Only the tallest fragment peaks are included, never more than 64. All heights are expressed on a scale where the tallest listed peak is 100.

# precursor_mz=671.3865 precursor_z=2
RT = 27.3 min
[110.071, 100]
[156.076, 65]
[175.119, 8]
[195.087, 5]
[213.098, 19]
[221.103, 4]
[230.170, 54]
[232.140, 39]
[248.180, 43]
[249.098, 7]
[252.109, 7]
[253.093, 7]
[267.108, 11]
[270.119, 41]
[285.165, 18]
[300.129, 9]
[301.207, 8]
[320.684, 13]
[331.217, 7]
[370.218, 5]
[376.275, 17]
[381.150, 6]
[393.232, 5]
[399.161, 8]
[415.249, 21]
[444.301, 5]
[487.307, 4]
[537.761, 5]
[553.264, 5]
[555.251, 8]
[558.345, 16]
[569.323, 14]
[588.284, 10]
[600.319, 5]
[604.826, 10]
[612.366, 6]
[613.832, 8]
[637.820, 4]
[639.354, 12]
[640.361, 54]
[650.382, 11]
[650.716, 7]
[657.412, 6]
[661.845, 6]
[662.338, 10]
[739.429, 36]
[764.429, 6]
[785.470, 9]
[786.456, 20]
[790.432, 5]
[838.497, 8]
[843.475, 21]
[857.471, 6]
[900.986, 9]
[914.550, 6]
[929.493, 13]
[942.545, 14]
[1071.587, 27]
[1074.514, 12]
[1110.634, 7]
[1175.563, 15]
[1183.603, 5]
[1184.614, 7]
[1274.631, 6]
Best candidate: (+229.16)-SGIAVQPLDGR (prob. 0.90)
Modified residues: a TMT 6/10/11-plex tag on the N-terminus
Elemental formula: C55[13C]4H101N16[15N]O18
Monoisotopic mass: 1340.7615 Da
Precursor error: -2.3 ppm
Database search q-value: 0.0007
Neutral mass: 1340.758 Da
Peak labels: 230.170: tag ion; 232.140: y2; 558.345: b4; 785.470: b6; 175.119: y1; 1110.634: b9; 657.412: b5; 487.307: b3

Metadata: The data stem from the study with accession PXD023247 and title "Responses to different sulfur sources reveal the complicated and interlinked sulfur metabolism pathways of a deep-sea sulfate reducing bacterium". The biological source of the sample is Oceanidesulfovibrio marinus. Sample conditions: run type: fraction series; strain: CS1; material: cells. The protease used was trypsin. MS/MS on Q Exactive Plus, fragmentation by HCD.